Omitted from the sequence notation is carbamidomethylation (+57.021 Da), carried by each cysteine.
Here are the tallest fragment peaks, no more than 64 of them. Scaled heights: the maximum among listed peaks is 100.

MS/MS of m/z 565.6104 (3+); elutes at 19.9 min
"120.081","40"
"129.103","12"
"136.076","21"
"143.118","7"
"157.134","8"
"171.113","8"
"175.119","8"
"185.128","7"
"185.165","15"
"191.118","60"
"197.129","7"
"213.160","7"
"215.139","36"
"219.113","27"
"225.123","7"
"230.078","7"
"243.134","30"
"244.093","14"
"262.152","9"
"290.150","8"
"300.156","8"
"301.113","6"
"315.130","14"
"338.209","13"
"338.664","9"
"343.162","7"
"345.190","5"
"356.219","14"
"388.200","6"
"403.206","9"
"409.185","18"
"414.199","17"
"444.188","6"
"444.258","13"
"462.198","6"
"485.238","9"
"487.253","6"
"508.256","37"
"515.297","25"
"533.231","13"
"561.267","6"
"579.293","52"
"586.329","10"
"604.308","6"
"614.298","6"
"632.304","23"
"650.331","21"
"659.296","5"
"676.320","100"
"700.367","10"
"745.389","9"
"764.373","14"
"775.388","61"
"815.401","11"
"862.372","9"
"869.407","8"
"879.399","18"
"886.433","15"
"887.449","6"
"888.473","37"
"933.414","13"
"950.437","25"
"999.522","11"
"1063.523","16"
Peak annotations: 175.12: y1 +R, 262.15: y2 +S, 409.19: y3 +M[+15.9949], 508.26: y4 +V, 579.29: y5 +A, 650.33: y6 +A, 764.37: y7 +N, 879.40: y8 +D, 950.44: y9 +A, 1063.52: y10 +I, 219.11: b2 +AF, 290.15: b3 +A, 462.20: b5 +GD, 533.23: b6 +A, 632.30: b7 +V, 745.39: b8 +I, 345.19: y3-CH4SO, 444.26: y4-CH4SO, 515.30: y5-CH4SO, 586.33: y6-CH4SO, 815.40: y8-CH4SO, 862.37: y8-NH3, 886.43: y9-CH4SO, 933.41: y9-NH3, 999.52: y10-CH4SO, 444.19: b5-H2O, 614.30: b7-H2O, 191.12: a2, 604.31: a7, 143.12: int. AV-CO, 157.13: int. IA-CO, 171.11: int. AV, 185.13: int. IA, 185.17: int. VI-CO, 213.16: int. VI, 230.08: int. DN, 244.09: int. AGD, 300.16: int. IAD, 301.11: int. ADN, 315.13: int. AGDA, 343.16: int. GDAV, 414.20: int. IADN, 120.08: imm(F)
Suggested sequence: AFAGDAVIADNAAVM[+15.9949]SR [high]
Modified residues: oxidation on M15
Bond coverage: 14 of 16
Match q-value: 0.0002
Order taken from the database: A1-F2, G4-D5
Looks chimeric with: ELLVCLNNR/2 at m/z 565.80, with 243.13: b2, 356.22: b3, 403.21: y3, 676.32: y5, 775.39: y6, 888.47: y7

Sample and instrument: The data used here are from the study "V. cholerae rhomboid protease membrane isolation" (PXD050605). The biological source of the sample is Vibrio cholerae O1 biovar El Tor str. N16961. Experimental condition: strain: N16961; material: membrane fraction; fraction: gel band 10. The enzyme used for digestion was trypsin. Instrument = Orbitrap Fusion Lumos.